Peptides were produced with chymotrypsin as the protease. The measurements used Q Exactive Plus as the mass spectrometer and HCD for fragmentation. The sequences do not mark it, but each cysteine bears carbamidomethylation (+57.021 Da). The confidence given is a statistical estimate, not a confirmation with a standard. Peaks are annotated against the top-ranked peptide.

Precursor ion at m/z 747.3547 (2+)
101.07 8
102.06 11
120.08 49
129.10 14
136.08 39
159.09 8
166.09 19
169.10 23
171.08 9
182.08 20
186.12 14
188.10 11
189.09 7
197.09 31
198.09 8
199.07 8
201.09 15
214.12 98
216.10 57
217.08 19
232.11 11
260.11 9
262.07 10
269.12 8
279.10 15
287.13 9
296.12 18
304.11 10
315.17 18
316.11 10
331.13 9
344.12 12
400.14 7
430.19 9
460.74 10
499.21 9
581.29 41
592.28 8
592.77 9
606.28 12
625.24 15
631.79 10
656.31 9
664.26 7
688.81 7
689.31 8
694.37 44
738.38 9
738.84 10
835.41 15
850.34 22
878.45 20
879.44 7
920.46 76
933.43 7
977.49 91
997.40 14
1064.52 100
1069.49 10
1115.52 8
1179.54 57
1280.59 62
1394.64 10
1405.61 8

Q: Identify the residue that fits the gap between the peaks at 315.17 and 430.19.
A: A difference of 115.02 is observed; it matches aspartate (D), residue mass 115.03.

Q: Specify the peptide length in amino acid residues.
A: Its length is 13 residues.

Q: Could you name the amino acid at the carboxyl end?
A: Residue: phenylalanine (F).

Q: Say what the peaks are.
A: 166.09 y1 +F; 581.29 y4 +RCV; 694.37 y5 +L; 920.46 y7 +PE; 460.74 y7^2; 977.49 y8 +G; 1064.52 y9 +S; 1179.54 y10 +D; 1280.59 y11 +T; 1394.64 y12 +N; 214.12 b2 +VN; 315.17 b3 +T; 430.19 b4 +D; 631.79 y11-H2O^2; 688.81 y12-H2O^2; 689.31 y12-NH3^2; 197.09 b2-NH3; 499.21 b5-H2O; 606.28 b11-H2O^2; 186.12 a2; 738.84 prec-NH3^2; 188.10 internal NT-CO; 189.09 internal TD-CO; 198.09 internal NT-H2O; 199.07 internal TD-H2O; 216.10 internal NT; 217.08 internal TD; 232.11 internal CV-CO; 260.11 internal CV; 304.11 internal TDS; 331.13 internal NTD; 656.31 internal PELRC; 102.06 imm E; 120.08 imm F

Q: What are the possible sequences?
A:
  VNTDSGPELRCVF	firm

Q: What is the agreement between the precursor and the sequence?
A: By calculation the m/z is 747.3563, which means an error of -2.1 ppm.

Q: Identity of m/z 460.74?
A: The identity of the m/z 460.74 peak is y7^2: the last 7 residues (PELRCVF), charge 2+.

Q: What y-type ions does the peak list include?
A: y1, y4, y5, y7, y8, y9, y10, y11 and y12.